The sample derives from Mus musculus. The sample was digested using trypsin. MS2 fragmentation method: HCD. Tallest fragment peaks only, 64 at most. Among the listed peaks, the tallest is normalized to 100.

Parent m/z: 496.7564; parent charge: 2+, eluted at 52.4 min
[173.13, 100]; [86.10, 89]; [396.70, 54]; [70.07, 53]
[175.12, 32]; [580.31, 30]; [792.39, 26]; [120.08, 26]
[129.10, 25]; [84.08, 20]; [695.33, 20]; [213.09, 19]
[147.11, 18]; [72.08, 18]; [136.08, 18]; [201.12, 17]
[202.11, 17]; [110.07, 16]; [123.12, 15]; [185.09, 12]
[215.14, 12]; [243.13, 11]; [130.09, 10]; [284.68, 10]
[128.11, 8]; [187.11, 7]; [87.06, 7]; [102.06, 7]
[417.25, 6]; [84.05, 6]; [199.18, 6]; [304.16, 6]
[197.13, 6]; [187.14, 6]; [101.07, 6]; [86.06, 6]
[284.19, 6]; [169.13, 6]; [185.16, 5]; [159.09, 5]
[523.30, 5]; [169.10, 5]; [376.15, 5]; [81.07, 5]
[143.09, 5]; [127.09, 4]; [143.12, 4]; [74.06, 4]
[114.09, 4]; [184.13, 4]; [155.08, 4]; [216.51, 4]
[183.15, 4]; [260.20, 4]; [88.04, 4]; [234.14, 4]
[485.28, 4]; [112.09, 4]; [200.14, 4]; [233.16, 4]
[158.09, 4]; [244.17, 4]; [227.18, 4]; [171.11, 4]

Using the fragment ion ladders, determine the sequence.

Precursor m/z 496.7564, charge 2+, neutral mass 991.498 Da.

y ladder as read from the C-terminus, with water plus a proton (19.018) as the base:
y1 175.12: +156.10 = R
y2 304.16: +129.04 = E
y3 417.25: +113.09 = L/I
y4 580.31: +163.06 = Y
y5 695.33: +115.02 = D
y6 792.39: +97.06 = P
Delta mass, final y ion to intact peptide (MH+): 200.12 = a gap that fits L/I + S, or T + V (order open)

What the steps support is <200.12>PDYLER; they leave the rest open. L = Leu or Ile.

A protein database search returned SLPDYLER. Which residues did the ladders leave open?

SL weighs 200.116, for the gap of 200.12.
Peptide mass: 991.497 Da (calculated).

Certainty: 99%
Peak labels:
y1+	175.12
y2+	304.16
y3+	417.25
y4+	580.31
y5+	695.33
y6+	792.39
y6++	396.70
b2+	201.12
y1-NH3+	158.09
a2+	173.13
PD-CO internal	185.09
PD internal	213.09
LE-CO internal	215.14
LE internal	243.13
PDY internal	376.15
immonium P	70.07
immonium E-H2O	84.05
immonium L/I	86.10
immonium D	88.04
immonium E	102.06
immonium R-NH3	112.09
immonium Y	136.08